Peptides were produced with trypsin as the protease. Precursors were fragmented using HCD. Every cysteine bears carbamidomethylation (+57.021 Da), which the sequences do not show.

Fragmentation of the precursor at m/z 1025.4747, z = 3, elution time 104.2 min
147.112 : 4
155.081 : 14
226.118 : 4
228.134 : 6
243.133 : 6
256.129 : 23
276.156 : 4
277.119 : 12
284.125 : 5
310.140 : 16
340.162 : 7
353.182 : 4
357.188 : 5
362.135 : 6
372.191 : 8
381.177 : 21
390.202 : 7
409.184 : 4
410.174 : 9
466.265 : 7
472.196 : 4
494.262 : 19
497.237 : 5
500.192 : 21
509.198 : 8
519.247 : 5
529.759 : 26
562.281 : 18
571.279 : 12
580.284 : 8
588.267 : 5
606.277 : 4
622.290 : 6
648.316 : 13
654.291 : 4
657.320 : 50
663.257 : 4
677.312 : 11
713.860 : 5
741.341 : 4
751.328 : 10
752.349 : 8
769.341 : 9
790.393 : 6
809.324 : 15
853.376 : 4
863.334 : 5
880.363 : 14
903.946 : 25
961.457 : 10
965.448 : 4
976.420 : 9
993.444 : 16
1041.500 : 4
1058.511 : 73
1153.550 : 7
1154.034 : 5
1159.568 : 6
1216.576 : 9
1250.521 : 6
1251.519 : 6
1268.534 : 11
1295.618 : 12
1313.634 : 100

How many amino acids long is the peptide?
Residue count: 28.

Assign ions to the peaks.
147.112: y(1)+ +K, 276.156: y(2)+ +E, 562.281: y(5)+ +SAQ, 677.312: y(6)+ +D, 790.393: y(7)+ +L, 961.457: y(9)+ +GN, 1058.511: y(10)+ +P, 529.759: y(10)++, 1159.568: y(11)+ +T, 580.284: y(11)++, 1216.576: y(12)+ +G, 1313.634: y(13)+ +P, 657.320: y(13)++, 713.860: y(14)++ +L, 903.946: y(18)++, 1153.550: y(22)++, 277.119: b(2)+ +EF, 390.202: b(3)+ +L, 519.247: b(4)+ +E, 606.277: b(5)+ +S, 769.341: b(6)+ +Y, 1268.534: b(10)+, 571.279: y(11)-H2O++, 1295.618: y(13)-H2O+, 648.316: y(13)-H2O++, 372.191: b(3)-H2O+, 588.267: b(5)-H2O+, 751.328: b(6)-H2O+, 1250.521: b(10)-H2O+, 741.341: a(6)+, 155.081: int. PG, 226.118: int. PQ, 228.134: int. NL, 243.133: int. LE, 256.129: int. PGT, 284.125: int. PDA, 310.140: int. PPD, 340.162: int. PQN, 353.182: int. PGTP, 381.177: int. PPDA, 494.262: int. PPDAL, 497.237: int. PGNLD, 500.192: int. PQNC, 1251.519: b(10)-H2O+ 13C

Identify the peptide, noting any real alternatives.
EFLESYPQNCPPDALPGTPGNLDSAQEK, 99%

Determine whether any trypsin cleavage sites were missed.
There are none.

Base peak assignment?
Ion y(13)+ is the peak at m/z 1313.634: the last 13 residues (PGTPGNLDSAQEK), charge 1+.

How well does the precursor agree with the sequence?
Since the calculated m/z is 1025.4731, the error works out to +1.6 ppm.

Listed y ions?
y1, y2, y5, y6, y7, y9, y10, y11, y12, y13, y14, y18 and y22.